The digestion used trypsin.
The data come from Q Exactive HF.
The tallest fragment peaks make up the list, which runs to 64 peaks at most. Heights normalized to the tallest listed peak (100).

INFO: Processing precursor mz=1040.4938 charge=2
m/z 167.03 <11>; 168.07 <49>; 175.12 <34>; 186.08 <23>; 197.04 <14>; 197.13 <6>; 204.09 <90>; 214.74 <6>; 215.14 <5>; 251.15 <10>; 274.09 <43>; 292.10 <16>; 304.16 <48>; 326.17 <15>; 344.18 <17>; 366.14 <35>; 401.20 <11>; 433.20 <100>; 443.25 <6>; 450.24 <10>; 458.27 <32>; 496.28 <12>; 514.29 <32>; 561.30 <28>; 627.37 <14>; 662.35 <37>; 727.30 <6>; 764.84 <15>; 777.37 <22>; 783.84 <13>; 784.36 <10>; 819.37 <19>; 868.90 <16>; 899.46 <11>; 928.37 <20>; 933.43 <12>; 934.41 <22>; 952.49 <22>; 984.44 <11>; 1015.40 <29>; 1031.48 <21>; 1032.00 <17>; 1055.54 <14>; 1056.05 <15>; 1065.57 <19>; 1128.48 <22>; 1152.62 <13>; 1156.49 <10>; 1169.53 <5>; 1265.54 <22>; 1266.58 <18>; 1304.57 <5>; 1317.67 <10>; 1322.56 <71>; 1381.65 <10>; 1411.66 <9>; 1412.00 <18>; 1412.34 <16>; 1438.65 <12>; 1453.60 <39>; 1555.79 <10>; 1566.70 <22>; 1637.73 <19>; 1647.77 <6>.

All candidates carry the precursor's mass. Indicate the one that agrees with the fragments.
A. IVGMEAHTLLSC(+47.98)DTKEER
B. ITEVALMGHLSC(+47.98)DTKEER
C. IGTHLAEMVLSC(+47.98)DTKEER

Candidate B, ITEVALMGHLSC(+47.98)DTKEER. How many b and y ions does each candidate match? 14 for A, 28 for B and 13 for C.

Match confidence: 0.90
Ion assignments:
175.12 y1
197.13 b2-H2O
215.14 b2
251.15 HL internal
304.16 y2
326.17 b3-H2O
344.18 b3
401.20 TEVA internal
433.20 y3
443.25 b4
496.28 b5-H2O
514.29 b5
561.30 y4
627.37 b6
662.35 y5
727.30 y12^2
777.37 y6
783.84 y13^2
819.37 y14^2
868.90 y15^2
928.37 y7
933.43 y16^2
952.49 b9
1015.40 y8
1031.48 precursor-H2O^2
1065.57 b10
1128.48 y9
1152.62 b11
1265.54 y10
1322.56 y11
1453.60 y12
1566.70 y13
1637.73 y14
1647.77 b15